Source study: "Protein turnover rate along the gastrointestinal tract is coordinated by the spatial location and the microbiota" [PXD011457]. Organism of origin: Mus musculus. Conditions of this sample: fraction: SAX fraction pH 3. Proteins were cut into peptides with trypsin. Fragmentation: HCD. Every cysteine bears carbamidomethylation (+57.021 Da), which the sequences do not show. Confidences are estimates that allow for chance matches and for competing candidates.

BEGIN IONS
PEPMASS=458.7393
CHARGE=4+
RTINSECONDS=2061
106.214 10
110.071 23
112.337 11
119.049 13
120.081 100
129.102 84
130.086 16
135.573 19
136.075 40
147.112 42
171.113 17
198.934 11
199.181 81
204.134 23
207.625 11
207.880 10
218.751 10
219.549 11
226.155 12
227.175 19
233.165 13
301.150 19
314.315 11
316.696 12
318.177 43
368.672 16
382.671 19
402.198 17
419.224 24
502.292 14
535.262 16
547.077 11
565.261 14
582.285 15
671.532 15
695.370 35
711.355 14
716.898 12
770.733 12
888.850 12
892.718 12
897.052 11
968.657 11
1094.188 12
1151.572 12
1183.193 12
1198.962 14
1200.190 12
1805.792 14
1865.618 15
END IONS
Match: ILGGDPKGDHFLYTNGK
Est. probability: 90%
Molecular formula: C83H126N22O25
Cleavages seen: 7 of 16
Taxon: Mus musculus
Neutral mass: 1830.928 Da
Peaks accounted for:
110.071 → Imm-H
120.081 → Imm-F
129.102 → y1-H2O
130.086 → y1-NH3
136.075 → Imm-Y
147.112 → y1
171.113 → internal LG
199.181 → a2
204.134 → y2
226.155 → internal PK
227.175 → b2
301.150 → y3-NH3
318.177 → y3
402.198 → y4-NH3
419.224 → y4
535.262 → internal PKGDH
565.261 → y5-NH3
582.285 → y5
695.370 → y6